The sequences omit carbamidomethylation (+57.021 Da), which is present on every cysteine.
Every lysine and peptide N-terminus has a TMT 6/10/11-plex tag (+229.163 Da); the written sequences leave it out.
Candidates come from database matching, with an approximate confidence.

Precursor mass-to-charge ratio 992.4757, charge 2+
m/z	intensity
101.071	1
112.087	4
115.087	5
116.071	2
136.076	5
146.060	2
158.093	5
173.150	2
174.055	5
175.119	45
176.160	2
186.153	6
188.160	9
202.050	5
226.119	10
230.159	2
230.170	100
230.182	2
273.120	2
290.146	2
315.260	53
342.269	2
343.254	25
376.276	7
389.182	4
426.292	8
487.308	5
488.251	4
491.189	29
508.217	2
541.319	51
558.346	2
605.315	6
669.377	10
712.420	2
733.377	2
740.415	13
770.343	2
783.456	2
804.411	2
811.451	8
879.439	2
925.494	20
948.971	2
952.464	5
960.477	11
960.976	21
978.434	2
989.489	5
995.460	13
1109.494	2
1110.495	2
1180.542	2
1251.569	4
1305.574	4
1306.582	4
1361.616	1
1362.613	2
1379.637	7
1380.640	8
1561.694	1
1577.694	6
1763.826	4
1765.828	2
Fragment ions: tag ion at 230.170, a1 at 315.260, b3-CH4SO at 541.319, y1 at 175.119, y3-NH3 at 491.189, b1 at 343.254, precursor-CH4SO++ isotope at 960.976, b7-CH4SO at 925.494, y7 at 995.460, b5-CH4SO at 740.415, precursor-CH4SO++ at 960.477, b4-CH4SO at 669.377, b2-CH4SO at 426.292, y11 isotope at 1380.640, b6-CH4SO at 811.451, y11 at 1379.637, b3 at 605.315, y13-CH4SO at 1577.694, imm Y at 136.076, y1-NH3 at 158.093, b7 at 989.489, int PQY at 389.182, y10 at 1251.569, imm R-NH3 at 112.087, int PQYV at 488.251, y9 at 1180.542, y11-NH3 at 1362.613, y2 at 290.146, y8 isotope at 1110.495, y7-NH3 at 978.434, y5 at 770.343, y2-NH3 at 273.120, y3 at 508.217, y8 at 1109.494, b4 at 733.377, b5 at 804.411, y11-H2O at 1361.616, imm Q at 101.071
Possible sequences:
1) IM(ox)DQAANPQYVW(diox)DR	90%
Modified residues: oxidation on M2 and dioxidation on W12
Bond coverage: 10 of 13
Source protein: CLIP-associating protein 1 (Clasp1, Q80TV8)

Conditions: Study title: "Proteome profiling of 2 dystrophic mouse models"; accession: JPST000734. Sampled organism(s): Mus musculus. Recorded for this sample: strain: C57BL/6 background; material: tibialis anterior muscle; health: mixed: healthy and Duchenne muscular dystrophy models; time: 16 weeks of age; multiplexed genotypes: wild type, mdx, mdx52 (3 mice each); fraction: IEF fraction 26. Digestion was done with trypsin. The fragmentation method was HCD, and the measurements were made on Q Exactive.